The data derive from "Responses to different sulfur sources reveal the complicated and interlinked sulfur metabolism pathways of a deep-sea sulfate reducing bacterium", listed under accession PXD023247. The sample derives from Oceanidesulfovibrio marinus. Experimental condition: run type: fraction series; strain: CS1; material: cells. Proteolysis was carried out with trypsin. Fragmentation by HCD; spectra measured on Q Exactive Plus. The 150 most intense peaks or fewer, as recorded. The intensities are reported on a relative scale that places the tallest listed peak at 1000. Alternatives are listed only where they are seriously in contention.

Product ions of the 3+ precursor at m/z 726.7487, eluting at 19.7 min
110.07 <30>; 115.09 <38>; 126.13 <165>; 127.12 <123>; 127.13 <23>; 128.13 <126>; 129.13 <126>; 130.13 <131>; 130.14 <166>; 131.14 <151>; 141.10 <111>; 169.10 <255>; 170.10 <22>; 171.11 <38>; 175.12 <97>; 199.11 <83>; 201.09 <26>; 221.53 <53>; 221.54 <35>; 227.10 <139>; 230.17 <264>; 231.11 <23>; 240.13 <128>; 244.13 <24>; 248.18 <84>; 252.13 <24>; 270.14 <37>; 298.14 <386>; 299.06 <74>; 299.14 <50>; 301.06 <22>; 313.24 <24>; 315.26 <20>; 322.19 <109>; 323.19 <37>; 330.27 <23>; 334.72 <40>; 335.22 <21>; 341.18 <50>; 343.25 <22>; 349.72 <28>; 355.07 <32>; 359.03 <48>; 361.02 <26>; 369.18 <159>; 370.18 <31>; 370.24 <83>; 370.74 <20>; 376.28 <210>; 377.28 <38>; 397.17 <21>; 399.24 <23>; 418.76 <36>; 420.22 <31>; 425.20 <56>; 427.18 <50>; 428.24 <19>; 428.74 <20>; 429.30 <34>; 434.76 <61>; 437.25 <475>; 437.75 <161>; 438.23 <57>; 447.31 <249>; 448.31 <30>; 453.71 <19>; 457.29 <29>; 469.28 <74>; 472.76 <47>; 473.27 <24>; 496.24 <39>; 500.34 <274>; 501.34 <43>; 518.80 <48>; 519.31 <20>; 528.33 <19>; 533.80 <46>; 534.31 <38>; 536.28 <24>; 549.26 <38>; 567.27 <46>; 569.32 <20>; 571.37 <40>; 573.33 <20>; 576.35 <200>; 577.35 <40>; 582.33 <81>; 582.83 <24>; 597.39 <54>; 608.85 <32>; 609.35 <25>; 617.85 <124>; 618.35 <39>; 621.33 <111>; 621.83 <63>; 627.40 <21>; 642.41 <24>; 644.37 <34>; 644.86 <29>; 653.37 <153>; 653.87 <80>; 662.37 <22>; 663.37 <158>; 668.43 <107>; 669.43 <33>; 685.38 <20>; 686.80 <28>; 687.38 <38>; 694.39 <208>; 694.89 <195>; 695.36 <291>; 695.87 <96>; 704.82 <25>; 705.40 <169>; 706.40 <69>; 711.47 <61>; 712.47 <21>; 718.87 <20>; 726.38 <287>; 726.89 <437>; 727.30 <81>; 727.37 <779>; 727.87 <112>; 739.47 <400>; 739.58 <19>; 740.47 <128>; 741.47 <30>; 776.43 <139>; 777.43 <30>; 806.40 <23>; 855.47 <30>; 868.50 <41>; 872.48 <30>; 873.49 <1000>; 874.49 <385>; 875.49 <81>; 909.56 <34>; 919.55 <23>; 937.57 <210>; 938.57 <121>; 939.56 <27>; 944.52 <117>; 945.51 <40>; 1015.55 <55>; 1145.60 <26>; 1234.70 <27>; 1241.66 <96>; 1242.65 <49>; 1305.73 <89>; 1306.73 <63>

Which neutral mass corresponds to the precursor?
It comes to 2177.224 Da, via (m/z − 1.00728) × 3.

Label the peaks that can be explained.
376.28	y1 +K[TMT6plex]
447.31	y2 +A
576.35	y3 +E
705.40	y4 +E
776.43	y5 +A
873.49	y6 +P
437.25	y6²⁺
944.52	y7 +A
472.76	y7²⁺
1015.55	y8 +A
1241.66	y10 +PE
621.33	y10²⁺
500.34	b3 +AAK[TMT6plex]
597.39	b4 +P
668.43	b5 +A
334.72	b5²⁺
739.47	b6 +A
370.24	b6²⁺
418.76	b7²⁺ +P
937.57	b8 +T
469.28	b8²⁺
582.33	b10²⁺ +PE
1234.70	b11 +A
617.85	b11²⁺
1305.73	b12 +A
653.37	b12²⁺
429.30	y2-H2O
687.38	y4-H2O
855.47	y6-H2O
428.24	y6-H2O²⁺
919.55	b8-H2O
573.33	b10-H2O²⁺
608.85	b11-H2O²⁺
115.09	a2
711.47	a6
909.56	a8
141.10	PA-CO internal
169.10	PA internal
171.11	PT-CO internal
199.11	PT internal
201.09	EA internal
227.10	PE internal
240.13	PAA internal
252.13	APT-H2O internal
270.14	APT internal
298.14	PEA internal
341.18	AAPT internal
369.18	PEAA internal
425.20	PTPE internal
427.18	PAEE internal
438.23	PAAPT internal
496.24	PTPEA internal
567.27	PTPEAA internal
230.17	whole tag
126.13	reporter ion
127.12	reporter ion
127.13	reporter ion
128.13	reporter ion
129.13	reporter ion
130.13	reporter ion
130.14	reporter ion
131.14	reporter ion
170.10	PA internal M+1
299.14	PEA internal M+1
335.22	b5²⁺ M+1
370.18	PEAA internal M+1
370.74	b6²⁺ M+1
377.28	y1 M+1
428.74	y6-H2O²⁺ M+1
437.75	y6²⁺ M+1
448.31	y2 M+1
473.27	y7²⁺ M+1
501.34	b3 M+1
577.35	y3 M+1
582.83	b10²⁺ M+1
609.35	b11-H2O²⁺ M+1
621.83	y10²⁺ M+1
653.87	b12²⁺ M+1
669.43	b5 M+1
706.40	y4 M+1
712.47	a6 M+1
740.47	b6 M+1
741.47	b6 M+2
777.43	y5 M+1
874.49	y6 M+1
875.49	y6 M+2
938.57	b8 M+1
1242.65	y10 M+1
1306.73	b12 M+1

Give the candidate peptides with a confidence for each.
AAK[TMT6plex]PAAPTPEAAPAEEAK[TMT6plex] 90%

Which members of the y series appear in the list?
y1, y2, y3, y4, y5, y6, y7, y8 and y10.

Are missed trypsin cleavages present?
The peptide contains none.

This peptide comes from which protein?
Large ribosomal subunit protein bL17 (rplQ, A0ABX6NBQ7), residues 134 to 151.

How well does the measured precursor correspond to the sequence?
+6.6 ppm, based on a calculated m/z of 726.7439.